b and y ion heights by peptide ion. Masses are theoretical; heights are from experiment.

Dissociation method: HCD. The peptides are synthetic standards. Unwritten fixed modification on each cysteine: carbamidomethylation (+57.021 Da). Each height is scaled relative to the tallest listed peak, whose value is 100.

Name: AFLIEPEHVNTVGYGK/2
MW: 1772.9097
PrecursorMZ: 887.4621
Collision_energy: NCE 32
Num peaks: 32
147.113 5 y1
204.134 23 y2
219.113 93 b2
332.197 100 b3
367.198 9 y3
424.219 29 y4
445.281 13 b4
487.756 11 y9 2+
523.287 8 y5
552.278 2 y10 2+
574.324 3 b5
600.804 36 y11 2+
624.335 7 y6
665.325 6 y12 2+
721.867 5 y13 2+
738.378 24 y7
778.409 9 y14 2+
837.446 14 y8
851.944 1 y15 2+
937.478 4 b8
974.505 15 y9
1036.546 4 b9
1103.548 5 y10
1150.589 2 b10
1200.601 73 y11
1251.637 2 b11
1329.643 20 y12
1350.705 1 b12
1407.727 4 b13
1442.727 10 y13
1555.812 3 y14
1570.790 2 b14

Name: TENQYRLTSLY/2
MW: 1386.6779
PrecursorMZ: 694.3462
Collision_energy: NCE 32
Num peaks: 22
182.081 100 y1
231.098 89 b2
295.165 47 y2
345.140 12 b3
382.197 4 y3
396.685 12 b6 2+
453.227 8 b7 2+
473.199 15 b4
483.245 3 y4
503.751 8 b8 2+
547.267 7 b9 2+
636.262 5 b5
752.430 38 y6
792.363 32 b6
905.448 25 b7
915.493 61 y7
1006.495 40 b8
1043.552 33 y8
1093.527 82 b9
1157.595 84 y9
1206.611 27 b10
1286.638 3 y10

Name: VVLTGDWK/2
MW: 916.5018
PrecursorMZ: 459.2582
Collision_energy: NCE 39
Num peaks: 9
147.113 24 y1
199.144 46 b2
312.228 1 b3
333.192 100 y2
448.219 9 y3
505.241 22 y4
606.288 34 y5
719.372 31 y6
818.441 5 y7

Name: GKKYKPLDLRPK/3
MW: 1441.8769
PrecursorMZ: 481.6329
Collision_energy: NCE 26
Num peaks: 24
186.124 21 b2
244.166 2 y2
257.179 6 y4 2+
303.192 5 b5 2+
314.219 3 b3
351.719 4 b6 2+
400.267 2 y3
408.261 15 b7 2+
419.761 23 y7 2+
465.774 11 b8 2+
477.282 7 b4
483.808 8 y8 2+
513.351 17 y4
522.316 1 b9 2+
565.340 26 y9 2+
600.367 3 b10 2+
605.377 8 b5
628.378 23 y5
629.388 100 y10 2+
741.462 7 y6
838.515 24 y7
930.541 3 b8
966.609 2 y8
1129.673 1 y9

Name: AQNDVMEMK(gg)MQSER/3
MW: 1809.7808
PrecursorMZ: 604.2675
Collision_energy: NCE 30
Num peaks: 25
175.119 17 y1
200.103 61 b2
304.162 8 y2
314.146 4 b3
325.650 3 y5 2+
391.194 38 y3
429.173 8 b4
446.719 13 y6 2+
512.239 24 y7 2+
519.252 51 y4
528.241 4 b5
576.760 11 y8 2+
642.281 25 y9 2+
650.293 100 y5
659.282 4 b6
691.815 11 y10 2+
749.328 22 y11 2+
788.324 4 b7
806.350 26 y12 2+
892.431 41 y6
919.365 4 b8
1023.471 37 y7
1152.514 34 y8
1283.554 31 y9
1382.623 3 y10

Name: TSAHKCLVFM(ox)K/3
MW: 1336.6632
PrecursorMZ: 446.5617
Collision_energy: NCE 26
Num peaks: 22
147.113 25 y1
189.087 32 b2
294.148 19 y2
343.158 8 b6 2+
397.183 7 b4
399.700 19 b7 2+
407.204 9 y6 2+
441.217 75 y3
449.234 11 b8 2+
471.251 17 y7 2+
522.768 9 b9 2+
525.278 10 b5
539.780 54 y8 2+
540.285 74 y4
575.299 100 y9 2+
618.815 92 y10 2+
653.369 14 y5
685.309 4 b6
798.393 8 b7
813.400 14 y6
897.461 2 b8
941.495 20 y7

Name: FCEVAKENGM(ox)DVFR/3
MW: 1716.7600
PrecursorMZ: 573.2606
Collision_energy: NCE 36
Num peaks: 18
175.119 56 y1
308.106 80 b2
322.187 41 y2
342.163 3 y5 2+
421.256 100 y3
437.149 29 b3
536.283 58 y4
556.264 59 y9 2+
591.782 50 y10 2+
641.316 29 y11 2+
683.318 12 y5
705.838 14 y12 2+
740.340 38 y6
785.853 15 y13 2+
854.383 56 y7
983.425 89 y8
1111.520 24 y9
1182.557 24 y10